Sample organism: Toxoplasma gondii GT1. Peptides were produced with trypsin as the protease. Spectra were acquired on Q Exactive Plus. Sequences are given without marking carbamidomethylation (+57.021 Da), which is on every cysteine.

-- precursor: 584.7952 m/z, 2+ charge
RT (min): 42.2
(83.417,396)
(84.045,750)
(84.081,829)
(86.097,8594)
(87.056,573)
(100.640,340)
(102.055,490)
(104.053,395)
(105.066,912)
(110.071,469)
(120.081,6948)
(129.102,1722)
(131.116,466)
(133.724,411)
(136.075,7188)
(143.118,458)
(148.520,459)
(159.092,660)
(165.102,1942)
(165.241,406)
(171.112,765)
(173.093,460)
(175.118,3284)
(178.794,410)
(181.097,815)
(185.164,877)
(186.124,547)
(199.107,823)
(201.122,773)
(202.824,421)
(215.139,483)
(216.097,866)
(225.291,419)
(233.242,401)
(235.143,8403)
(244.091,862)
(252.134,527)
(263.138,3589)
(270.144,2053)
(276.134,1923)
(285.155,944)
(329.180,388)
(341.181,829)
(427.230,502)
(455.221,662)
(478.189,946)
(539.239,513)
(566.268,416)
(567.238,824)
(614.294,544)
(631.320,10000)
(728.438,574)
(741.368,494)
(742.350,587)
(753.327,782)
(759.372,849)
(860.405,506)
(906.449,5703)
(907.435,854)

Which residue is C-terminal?
It is arginine (R).

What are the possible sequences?
YVFQPMLDR
Match confidence: confident, 98%

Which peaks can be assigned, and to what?
y1 (175.118), y5 (631.320), y6 (759.372), y7 (906.449), b2 (263.138), y5-17 (614.294), y6-18 (741.368), y6-17 (742.350), a2 (235.143), int(FQ) (276.134), Imm-Q-17 (84.045), Imm-L/I (86.097), Imm-M (104.053), Imm-F (120.081), Imm-Y (136.075)

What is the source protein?
HEAT repeat-containing protein (TGGT1_231600, A0A125YHR1), residues 370 to 378.

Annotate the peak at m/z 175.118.
The peak at m/z 175.118 comes from y1, that is, the last residue (R), charge 1+.

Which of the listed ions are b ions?
b2.